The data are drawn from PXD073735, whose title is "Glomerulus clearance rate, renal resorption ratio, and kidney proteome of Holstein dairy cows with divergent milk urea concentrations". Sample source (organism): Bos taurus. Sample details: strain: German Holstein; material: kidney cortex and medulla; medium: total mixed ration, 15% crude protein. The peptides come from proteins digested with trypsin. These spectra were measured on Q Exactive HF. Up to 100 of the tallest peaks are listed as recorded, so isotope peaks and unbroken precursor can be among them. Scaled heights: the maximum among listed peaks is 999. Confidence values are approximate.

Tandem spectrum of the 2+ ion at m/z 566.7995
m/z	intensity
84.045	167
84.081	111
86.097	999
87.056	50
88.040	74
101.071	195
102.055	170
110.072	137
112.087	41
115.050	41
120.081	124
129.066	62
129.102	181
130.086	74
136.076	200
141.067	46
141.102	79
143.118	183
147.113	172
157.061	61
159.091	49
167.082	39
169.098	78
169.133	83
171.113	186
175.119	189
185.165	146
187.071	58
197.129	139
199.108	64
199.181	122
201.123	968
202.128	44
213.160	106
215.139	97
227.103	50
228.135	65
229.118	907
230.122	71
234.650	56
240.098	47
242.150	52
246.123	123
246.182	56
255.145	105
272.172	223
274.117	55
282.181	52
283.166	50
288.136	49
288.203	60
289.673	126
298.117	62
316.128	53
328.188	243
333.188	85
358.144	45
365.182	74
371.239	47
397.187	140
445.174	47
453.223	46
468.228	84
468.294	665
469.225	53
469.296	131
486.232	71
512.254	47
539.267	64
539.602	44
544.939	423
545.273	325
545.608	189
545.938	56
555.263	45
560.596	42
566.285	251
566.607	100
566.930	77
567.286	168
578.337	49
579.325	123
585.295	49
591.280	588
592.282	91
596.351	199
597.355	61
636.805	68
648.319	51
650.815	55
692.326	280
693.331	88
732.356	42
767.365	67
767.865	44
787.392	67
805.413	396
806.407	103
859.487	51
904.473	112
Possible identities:
#1 DLVLTPEMSK (almost certain)
Modifications: none | Chemical formula: C49H85N11O17S | Mass error: -0.1 ppm | Explained intensity: 43% | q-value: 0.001 | Source protein: Epoxide hydrolase 2 (EPHX2, F6QS88) | Location: 522-531 | Precursor neutral mass: 1131.584 Da | Order not shown by the fragments: D1-L2, P6-E7, M8-S9
Matched peaks: 147.113 -> y1 +K | 365.182 -> y3 +MS | 591.280 -> y5 +PE | 692.326 -> y6 +T | 805.413 -> y7 +L | 904.473 -> y8 +V | 229.118 -> b2 +DL | 328.188 -> b3 +V | 129.102 -> y1-H2O | 130.086 -> y1-NH3 | 787.392 -> y7-H2O | 88.040 -> a1 | 201.123 -> a2 | 358.144 -> internal PEM | 445.174 -> internal PEMS | 84.045 -> immonium E-H2O | 84.081 -> immonium K-NH3 | 86.097 -> immonium L/I | 102.055 -> immonium E | 202.128 -> a2 M+1 | 230.122 -> b2 M+1 | 592.282 -> y5 M+1 | 693.331 -> y6 M+1